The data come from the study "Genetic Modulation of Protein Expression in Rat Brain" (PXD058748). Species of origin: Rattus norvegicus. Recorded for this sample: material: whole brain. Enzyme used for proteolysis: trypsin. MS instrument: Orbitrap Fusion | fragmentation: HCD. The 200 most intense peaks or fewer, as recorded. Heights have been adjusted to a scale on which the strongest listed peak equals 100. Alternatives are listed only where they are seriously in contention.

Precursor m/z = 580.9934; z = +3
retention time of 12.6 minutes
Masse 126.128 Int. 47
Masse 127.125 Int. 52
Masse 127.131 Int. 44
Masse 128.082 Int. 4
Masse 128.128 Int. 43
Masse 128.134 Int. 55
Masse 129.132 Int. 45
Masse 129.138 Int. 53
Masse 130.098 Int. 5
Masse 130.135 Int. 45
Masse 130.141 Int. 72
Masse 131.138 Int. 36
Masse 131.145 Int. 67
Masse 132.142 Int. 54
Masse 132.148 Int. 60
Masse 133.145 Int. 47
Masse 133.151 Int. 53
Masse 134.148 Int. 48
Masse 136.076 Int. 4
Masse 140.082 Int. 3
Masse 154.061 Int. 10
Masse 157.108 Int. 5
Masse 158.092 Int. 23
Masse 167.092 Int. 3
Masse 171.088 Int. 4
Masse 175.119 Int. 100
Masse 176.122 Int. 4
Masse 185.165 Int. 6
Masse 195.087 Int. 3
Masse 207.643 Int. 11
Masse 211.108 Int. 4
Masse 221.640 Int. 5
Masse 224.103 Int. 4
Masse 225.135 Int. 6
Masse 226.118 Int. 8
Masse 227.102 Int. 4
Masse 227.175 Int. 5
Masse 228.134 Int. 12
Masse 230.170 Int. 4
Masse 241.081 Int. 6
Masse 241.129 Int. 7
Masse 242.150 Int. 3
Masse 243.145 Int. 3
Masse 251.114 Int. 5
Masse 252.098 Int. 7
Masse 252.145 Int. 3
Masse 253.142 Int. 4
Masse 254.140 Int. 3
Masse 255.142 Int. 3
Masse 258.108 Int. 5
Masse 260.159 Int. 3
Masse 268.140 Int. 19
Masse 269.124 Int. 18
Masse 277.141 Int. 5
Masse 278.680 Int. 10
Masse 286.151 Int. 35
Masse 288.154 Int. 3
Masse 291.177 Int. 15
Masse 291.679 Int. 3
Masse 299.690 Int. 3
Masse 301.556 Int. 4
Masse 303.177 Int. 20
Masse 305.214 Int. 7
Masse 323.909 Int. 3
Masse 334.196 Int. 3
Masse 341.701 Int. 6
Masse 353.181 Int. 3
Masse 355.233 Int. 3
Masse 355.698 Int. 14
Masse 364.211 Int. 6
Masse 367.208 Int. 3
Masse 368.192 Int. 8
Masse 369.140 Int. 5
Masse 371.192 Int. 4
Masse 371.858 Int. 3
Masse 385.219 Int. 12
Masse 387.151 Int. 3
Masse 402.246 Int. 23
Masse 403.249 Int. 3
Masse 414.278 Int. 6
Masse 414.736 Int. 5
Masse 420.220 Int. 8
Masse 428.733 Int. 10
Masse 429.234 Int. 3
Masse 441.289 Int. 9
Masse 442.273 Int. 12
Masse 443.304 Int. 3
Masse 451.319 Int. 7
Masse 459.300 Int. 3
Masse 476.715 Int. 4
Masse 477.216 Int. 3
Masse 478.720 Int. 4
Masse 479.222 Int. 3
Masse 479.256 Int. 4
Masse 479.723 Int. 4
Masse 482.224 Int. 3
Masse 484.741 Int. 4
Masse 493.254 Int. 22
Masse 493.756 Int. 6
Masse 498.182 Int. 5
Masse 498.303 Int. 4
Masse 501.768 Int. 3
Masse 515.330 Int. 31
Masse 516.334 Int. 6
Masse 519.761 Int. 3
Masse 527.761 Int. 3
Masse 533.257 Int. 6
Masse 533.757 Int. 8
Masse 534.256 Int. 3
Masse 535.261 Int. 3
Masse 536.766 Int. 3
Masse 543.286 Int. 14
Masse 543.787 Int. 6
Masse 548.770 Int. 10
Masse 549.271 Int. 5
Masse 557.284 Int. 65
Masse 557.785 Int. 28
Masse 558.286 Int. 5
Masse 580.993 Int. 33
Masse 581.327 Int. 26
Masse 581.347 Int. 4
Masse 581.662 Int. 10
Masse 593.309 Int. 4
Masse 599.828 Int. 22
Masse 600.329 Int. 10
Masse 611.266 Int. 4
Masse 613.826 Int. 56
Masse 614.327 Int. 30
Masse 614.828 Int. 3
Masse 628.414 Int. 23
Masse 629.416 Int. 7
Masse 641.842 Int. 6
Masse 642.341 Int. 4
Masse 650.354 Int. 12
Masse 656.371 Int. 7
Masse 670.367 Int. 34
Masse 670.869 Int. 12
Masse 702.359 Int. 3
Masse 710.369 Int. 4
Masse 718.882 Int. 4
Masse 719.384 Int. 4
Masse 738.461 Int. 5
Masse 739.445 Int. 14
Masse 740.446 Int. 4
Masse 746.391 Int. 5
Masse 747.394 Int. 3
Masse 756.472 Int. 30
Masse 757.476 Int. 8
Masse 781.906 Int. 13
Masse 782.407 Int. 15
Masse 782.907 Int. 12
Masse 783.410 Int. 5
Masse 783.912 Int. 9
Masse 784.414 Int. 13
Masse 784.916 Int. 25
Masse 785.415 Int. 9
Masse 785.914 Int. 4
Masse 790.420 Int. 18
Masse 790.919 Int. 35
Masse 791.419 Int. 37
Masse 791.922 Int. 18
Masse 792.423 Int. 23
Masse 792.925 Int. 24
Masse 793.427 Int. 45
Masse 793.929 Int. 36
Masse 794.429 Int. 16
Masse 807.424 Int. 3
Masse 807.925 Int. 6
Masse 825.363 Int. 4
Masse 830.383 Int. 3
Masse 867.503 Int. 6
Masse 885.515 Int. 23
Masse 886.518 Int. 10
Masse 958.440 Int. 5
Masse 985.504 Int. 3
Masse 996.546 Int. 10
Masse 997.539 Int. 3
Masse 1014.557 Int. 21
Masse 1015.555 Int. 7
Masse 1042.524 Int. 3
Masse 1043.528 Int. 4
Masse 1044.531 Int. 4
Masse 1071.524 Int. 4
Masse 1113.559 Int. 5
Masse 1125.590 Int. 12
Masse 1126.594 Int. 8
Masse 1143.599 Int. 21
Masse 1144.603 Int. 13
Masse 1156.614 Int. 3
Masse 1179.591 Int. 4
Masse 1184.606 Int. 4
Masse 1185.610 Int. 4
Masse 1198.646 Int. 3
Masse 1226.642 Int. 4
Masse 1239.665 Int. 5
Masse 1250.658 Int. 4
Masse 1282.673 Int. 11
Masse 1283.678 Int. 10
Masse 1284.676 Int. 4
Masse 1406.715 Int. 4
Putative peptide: [TMTpro]-HREEEQLLVQR
Confidence: secure
Mods: a TMTpro tag on the N-terminus | Chemical formula: C68[13C]7H126N22[15N]2O23 | Error: -1.1 ppm | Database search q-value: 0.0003 | Protein match: Protein bassoon (Bsn, O88778) | Residues: 2398-2408 | Order not shown by the fragments: none
Fragment matches: 175.119: y1 | 303.177: y2 | 402.246: y3 | 515.330: y4 | 628.414: y5 | 756.472: y6 | 885.515: y7 | 1014.557: y8 | 1143.599: y9 | 650.354: y10++ | 442.273: b1 | 221.640: b1++ | 299.690: b2++ | 364.211: b3++ | 428.733: b4++ | 985.504: b5 | 493.254: b5++ | 1113.559: b6 | 557.284: b6++ | 1226.642: b7 | 613.826: b7++ | 670.367: b8++ | 157.108: y1-H2O | 158.092: y1-NH3 | 286.151: y2-NH3 | 385.219: y3-NH3 | 498.303: y4-NH3 | 739.445: y6-NH3 | 867.503: y7-H2O | 996.546: y8-H2O | 1125.590: y9-H2O | 1282.673: y10-NH3 | 641.842: y10-NH3++ | 291.177: b2-NH3++ | 355.698: b3-NH3++ | 420.220: b4-NH3++ | 484.741: b5-NH3++ | 548.770: b6-NH3++ | 414.278: a1 | 1198.646: a7 | 580.993: p+++ | 227.175: LL internal | 228.134: VQ internal | 242.150: QL internal | 258.108: EQ internal | 353.181: EQL-H2O internal | 355.233: QLL internal | 369.140: EEQ-H2O internal | 371.192: EQL internal | 387.151: EEQ internal | 305.214: whole tag | 126.128: reporter | 127.125: reporter | 127.131: reporter | 128.128: reporter | 128.134: reporter | 129.132: reporter | 129.138: reporter | 130.135: reporter | 130.141: reporter | 131.138: reporter | 131.145: reporter | 132.142: reporter | 132.148: reporter | 133.145: reporter | 133.151: reporter | 134.148: reporter | 176.122: y1 isotope | 291.679: b2-NH3++ isotope | 403.249: y3 isotope | 429.234: b4++ isotope | 493.756: b5++ isotope | 516.334: y4 isotope | 549.271: b6-NH3++ isotope | 557.785: b6++ isotope | 558.286: b6++ 2nd isotope | 581.327: p+++ isotope | 581.662: p+++ 2nd isotope | 614.327: b7++ isotope | 614.828: b7++ 2nd isotope | 629.416: y5 isotope | 642.341: y10-NH3++ isotope | 670.869: b8++ isotope | 740.446: y6-NH3 isotope | 757.476: y6 isotope | 886.518: y7 isotope | 1015.555: y8 isotope | 1126.594: y9-H2O isotope | 1144.603: y9 isotope | 1283.678: y10-NH3 isotope | 1284.676: y10-NH3 2nd isotope